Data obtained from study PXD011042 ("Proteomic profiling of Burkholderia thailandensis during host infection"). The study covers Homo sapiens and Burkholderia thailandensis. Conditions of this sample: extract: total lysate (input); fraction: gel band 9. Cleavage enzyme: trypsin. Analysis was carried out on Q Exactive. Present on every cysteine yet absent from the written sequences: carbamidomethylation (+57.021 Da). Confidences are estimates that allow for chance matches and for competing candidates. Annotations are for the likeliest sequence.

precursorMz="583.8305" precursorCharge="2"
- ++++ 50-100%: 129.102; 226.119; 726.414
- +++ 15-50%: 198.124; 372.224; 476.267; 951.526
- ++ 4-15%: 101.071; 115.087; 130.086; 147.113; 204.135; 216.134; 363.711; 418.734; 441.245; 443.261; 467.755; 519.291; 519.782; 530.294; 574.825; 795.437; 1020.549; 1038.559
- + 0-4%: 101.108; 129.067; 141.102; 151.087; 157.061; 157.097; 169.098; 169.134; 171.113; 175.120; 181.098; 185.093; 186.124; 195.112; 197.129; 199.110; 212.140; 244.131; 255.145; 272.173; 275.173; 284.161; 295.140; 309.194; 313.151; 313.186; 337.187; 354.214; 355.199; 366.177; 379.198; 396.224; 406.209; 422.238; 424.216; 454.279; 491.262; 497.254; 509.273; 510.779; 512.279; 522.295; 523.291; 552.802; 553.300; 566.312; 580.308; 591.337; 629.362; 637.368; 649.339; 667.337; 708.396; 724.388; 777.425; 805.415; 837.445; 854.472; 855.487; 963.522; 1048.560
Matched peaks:
147.113  y1
204.135  y2
275.173  y3
372.224  y4
443.261  y5
530.294  y6
629.362  y7
726.414  y8
363.711  y8²⁺
854.472  y9
951.526  y10
476.267  y10²⁺
1038.559  y11
519.782  y11²⁺
216.134  b2
313.186  b3
441.245  b4
637.368  b6
795.437  b8
963.522  b10
1020.549  b11
510.779  b11²⁺
129.102  y1-H2O
130.086  y1-NH3
186.124  y2-H2O
354.214  y4-H2O
355.199  y4-NH3
512.279  y6-H2O
837.445  y9-NH3
418.734  y9-H2O²⁺
467.755  y10-NH3²⁺
198.124  b2-H2O
199.110  b2-NH3
424.216  b4-NH3
777.425  b8-H2O
101.108  a1
574.825  precursor-H2O²⁺
129.067  int. AG
141.102  int. AP-CO
157.097  int. SP-CO
169.098  int. AP
169.134  int. PV-CO
185.093  int. SP
197.129  int. PV
226.119  int. PQ
284.161  int. PVS
295.140  int. SPQ-H2O
313.151  int. SPQ
422.238  int. PQPV
509.273  int. PQPVS
523.291  int. PVSAPA
580.308  int. PQPVSA
101.071  immonium Q
Plausible peptides:
  KSPQPVSAPAGK (0.99)
Molecular formula: C51H87N15O16; Error: +0.8 ppm; Share of listed intensity explained: 89%; Species: Burkholderia thailandensis; Residues the ladder does not order: none